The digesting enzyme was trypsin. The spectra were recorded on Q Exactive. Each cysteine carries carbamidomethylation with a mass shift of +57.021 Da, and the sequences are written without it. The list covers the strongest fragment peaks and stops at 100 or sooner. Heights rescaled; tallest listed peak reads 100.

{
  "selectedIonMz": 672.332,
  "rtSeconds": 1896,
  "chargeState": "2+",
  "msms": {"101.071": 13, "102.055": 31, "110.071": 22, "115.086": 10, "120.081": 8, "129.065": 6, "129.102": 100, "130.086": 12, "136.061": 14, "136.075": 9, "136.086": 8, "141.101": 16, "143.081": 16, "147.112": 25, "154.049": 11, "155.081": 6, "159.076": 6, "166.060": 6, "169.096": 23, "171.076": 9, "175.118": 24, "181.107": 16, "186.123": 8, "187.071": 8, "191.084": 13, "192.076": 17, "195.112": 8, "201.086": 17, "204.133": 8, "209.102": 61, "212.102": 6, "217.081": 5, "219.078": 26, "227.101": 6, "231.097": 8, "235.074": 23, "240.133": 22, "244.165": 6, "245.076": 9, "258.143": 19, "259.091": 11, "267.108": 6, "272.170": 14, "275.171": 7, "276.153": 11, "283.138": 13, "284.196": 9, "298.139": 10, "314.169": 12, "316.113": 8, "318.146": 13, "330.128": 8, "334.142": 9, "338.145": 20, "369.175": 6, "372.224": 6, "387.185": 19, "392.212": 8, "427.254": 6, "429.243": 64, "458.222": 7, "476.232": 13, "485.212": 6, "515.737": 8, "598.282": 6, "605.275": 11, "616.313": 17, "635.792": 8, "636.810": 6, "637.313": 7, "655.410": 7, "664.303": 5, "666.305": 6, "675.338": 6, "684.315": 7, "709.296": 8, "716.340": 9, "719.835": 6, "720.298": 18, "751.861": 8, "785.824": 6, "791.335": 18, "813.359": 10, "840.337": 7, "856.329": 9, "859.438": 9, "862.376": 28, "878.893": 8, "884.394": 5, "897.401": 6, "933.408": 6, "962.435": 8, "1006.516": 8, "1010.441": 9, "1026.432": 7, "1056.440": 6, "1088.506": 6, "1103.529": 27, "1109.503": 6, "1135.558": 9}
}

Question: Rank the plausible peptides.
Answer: AHEFTETVPGQK (prob. 99%)

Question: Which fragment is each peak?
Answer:
| m/z | ion |
|---|---|
| 101.071 | Imm-Q |
| 102.055 | Imm-E |
| 110.071 | Imm-H |
| 120.081 | Imm-F |
| 129.102 | y1-H2O |
| 130.086 | y1-NH3 |
| 147.112 | y1 |
| 181.107 | a2 |
| 209.102 | b2 |
| 258.143 | y2-NH3 |
| 275.171 | y2 |
| 283.138 | int(PGQ) |
| 338.145 | b3 |
| 429.243 | y4 |
| 485.212 | b4 |
| 636.810 | y11(2+) |
| 637.313 | y11(2+)+i |
| 859.438 | y8 |
| 897.401 | b8-H2O |
| 1006.516 | y9 |
| 1135.558 | y10 |

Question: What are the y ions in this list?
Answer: y1, y2, y4, y8, y9, y10 and y11.

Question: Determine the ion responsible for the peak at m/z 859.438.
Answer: What appears at m/z 859.438 is y8, namely the last 8 residues (TETVPGQK), charge 1+.

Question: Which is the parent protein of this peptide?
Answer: Translation initiation factor eIF2B subunit gamma (EIF2B3, A0A671X990), residues 139 to 150.